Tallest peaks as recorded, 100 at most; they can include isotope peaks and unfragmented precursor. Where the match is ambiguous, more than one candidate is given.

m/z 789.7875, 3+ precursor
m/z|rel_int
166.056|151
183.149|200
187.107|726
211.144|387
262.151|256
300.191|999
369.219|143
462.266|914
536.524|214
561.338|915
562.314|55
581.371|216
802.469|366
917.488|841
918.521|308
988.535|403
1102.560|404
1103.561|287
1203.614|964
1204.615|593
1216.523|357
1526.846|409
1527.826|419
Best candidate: SVLVSILEPIITNADQLVTVSR, 0.90
Precursor error: -0.6 ppm
Intensity explained: 84%
Bonds covered: 11 of 21
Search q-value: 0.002
Neutral mass: 2366.341 Da
Cleavage: one end was not made by the enzyme
Order not fixed by the main ion series: S1-V2, V4-E8, P9-I11, Q16-L17, T19-V20, S21-R22
Fragment matches:
- 183.149: internal PI-CO
- 187.107: b2+
- 211.144: internal PI
- 262.151: y2+
- 300.191: b3+
- 462.266: y4+
- 561.338: y5+
- 581.371: b6-H2O+
- 802.469: y7+
- 917.488: y8+
- 988.535: y9+
- 1102.560: y10+
- 1103.561: y10+ isotope
- 1203.614: y11+
- 1204.615: y11+ isotope
- 1526.846: y14+

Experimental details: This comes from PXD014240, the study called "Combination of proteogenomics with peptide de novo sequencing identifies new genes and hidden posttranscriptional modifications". Biological source: Sordaria macrospora. Sample details: strain: R19027 (wild type); genotype: wild type; genome: PRJNA391581; material: mycelium; time: 7 days; medium: BMM liquid medium; method: trypsin digestion, pH 8. The sample was digested using trypsin.